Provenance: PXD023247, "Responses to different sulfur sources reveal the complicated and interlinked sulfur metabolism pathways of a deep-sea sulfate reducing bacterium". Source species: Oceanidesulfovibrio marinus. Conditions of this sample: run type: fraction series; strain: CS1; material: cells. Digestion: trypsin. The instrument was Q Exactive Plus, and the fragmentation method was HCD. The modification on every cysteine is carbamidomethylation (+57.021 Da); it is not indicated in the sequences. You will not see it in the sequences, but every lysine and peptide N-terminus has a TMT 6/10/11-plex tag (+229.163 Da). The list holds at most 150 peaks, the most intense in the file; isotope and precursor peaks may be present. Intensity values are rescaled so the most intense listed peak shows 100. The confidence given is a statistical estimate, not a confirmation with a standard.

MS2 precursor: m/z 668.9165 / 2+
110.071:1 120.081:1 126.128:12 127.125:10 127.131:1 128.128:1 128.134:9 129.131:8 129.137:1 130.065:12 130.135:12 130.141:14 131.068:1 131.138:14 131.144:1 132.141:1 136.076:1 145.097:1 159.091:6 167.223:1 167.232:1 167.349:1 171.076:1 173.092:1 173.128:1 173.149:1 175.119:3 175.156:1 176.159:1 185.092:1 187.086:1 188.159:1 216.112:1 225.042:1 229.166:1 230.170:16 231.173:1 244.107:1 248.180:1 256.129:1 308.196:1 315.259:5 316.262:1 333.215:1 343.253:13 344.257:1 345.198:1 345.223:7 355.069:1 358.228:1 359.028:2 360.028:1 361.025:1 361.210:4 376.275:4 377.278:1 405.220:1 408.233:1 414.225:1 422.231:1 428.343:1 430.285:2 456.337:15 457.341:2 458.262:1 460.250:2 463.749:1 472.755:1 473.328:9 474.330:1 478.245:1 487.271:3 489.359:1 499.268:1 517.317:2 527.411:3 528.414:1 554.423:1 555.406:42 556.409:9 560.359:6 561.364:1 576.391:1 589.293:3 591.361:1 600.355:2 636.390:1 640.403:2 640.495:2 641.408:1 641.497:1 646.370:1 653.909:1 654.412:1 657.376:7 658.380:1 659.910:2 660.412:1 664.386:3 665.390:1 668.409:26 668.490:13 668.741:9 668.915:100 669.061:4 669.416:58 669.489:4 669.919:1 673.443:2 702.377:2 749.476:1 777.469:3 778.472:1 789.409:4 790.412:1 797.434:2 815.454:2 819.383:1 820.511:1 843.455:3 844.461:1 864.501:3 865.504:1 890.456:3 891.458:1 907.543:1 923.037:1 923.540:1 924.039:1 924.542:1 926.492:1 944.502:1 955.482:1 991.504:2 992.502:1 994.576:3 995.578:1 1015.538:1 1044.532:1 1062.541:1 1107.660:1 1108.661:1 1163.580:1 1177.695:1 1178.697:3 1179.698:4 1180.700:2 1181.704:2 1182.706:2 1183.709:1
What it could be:
1. LSSFISPK (99%)
Chemical formula: C57[13C]8H107N11[15N]2O16 | Calculated monoisotopic mass: 1335.8168 Da | Precursor mass error: +1.2 ppm | Explained intensity: 56% | Source protein: Motility protein A (DQK91_13270, A0A6P1ZEQ7) | Location: 238-245 | Observed mass: 1335.818 Da | Residues the ladder does not order: none
Annotation: imm F 120.081; reporter 126.128; reporter 127.125; reporter 127.131; reporter 128.128; reporter 128.134; reporter 129.131; reporter 129.137; reporter 130.135; reporter 130.141; reporter 131.138; reporter 131.144; reporter M+1 132.141; intact tag 230.170; intact tag M+1 231.173; a(1) 315.259; a(1) M+1 316.262; b(1) 343.253; b(1) M+1 344.257; y(1) 376.275; y(1) M+1 377.278; b(2) 430.285; y(2) 473.328; y(2) M+1 474.330; b(3) 517.317; y(3) 560.359; y(3) M+1 561.364; a(4) 636.390; b(4)-H2O 646.370; precursor-H2O^2+ 659.910; precursor-H2O^2+ M+1 660.412; b(4) 664.386; b(4) M+1 665.390; precursor^2+ 668.915; precursor^2+ M+1 669.416; precursor^2+ M+2 669.919; y(4) 673.443; a(5) 749.476; b(5) 777.469; b(5) M+1 778.472; y(5) 820.511; b(6) 864.501; b(6) M+1 865.504; y(6) 907.543; y(7) 994.576; y(7) M+1 995.578
Probably mixed in: QELGWTATTSLEDGIR (3+), giving y(1) 175.119; y(3) 345.223; y(4) 460.250; b(2) 487.271; y(5) 589.293; b(3) 600.355; b(4) 657.376; y(6) 702.377; y(7) 789.409; b(5) 843.455; y(8) 890.456; b(6) 944.502; y(9) 991.504; b(7) 1015.538; y(10) 1062.541; y(11) 1163.580